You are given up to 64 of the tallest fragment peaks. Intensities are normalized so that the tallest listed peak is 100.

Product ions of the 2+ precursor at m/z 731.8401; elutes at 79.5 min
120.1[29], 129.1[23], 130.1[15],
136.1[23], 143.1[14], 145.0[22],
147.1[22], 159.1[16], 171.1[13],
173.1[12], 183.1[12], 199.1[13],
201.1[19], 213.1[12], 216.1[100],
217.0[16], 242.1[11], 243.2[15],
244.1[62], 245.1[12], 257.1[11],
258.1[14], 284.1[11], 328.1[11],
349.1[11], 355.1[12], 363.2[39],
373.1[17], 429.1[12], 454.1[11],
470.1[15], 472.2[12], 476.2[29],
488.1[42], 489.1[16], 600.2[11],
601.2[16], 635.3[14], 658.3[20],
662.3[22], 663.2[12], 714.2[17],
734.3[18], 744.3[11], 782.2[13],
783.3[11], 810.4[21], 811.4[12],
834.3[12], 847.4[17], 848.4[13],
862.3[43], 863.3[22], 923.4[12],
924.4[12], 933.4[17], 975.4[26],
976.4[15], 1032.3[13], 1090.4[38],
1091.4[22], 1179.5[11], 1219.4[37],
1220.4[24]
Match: [Carbamidomethyl]-DAEDIEAWISEK - 0.50; alternatively D[Carbamidomethyl]AEDIEAWISEK - 0.40
Protein: Spectrin alpha chain (A0A913XIN2) | Residues: 1505-1516 | Protein's organism: Exaiptasia diaphana | Observed mass: 1461.666 Da
Assigned peaks (top candidate):
129.1  y1-H2O
145.0  a1
147.1  y1
159.1  imm(W)
173.1  b1
216.1  a2
244.1  b2
258.1  y2-H2O
355.1  b3-H2O
363.2  y3
373.1  b3
470.1  b4-H2O
476.2  y4
488.1  b4
489.1  b4 isotope
601.2  b5
662.3  y5
663.2  y5 isotope
862.3  y7
863.3  y7 isotope
975.4  y8
976.4  y8 isotope
1090.4  y9
1091.4  y9 isotope
1219.4  y10
1220.4  y10 isotope

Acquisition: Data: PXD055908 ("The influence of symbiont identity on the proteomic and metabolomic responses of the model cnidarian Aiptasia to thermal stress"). Species sampled: Exaiptasia diaphana. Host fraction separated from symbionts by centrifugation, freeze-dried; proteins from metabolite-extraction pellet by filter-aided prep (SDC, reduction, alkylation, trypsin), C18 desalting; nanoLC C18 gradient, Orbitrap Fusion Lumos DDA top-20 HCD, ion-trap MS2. Conditions of this sample: material: host tissue fraction (symbionts removed). Digestion of the proteins employed trypsin. Measured on Orbitrap Fusion Lumos (HCD). Fragment tolerance: 0.5 m/z.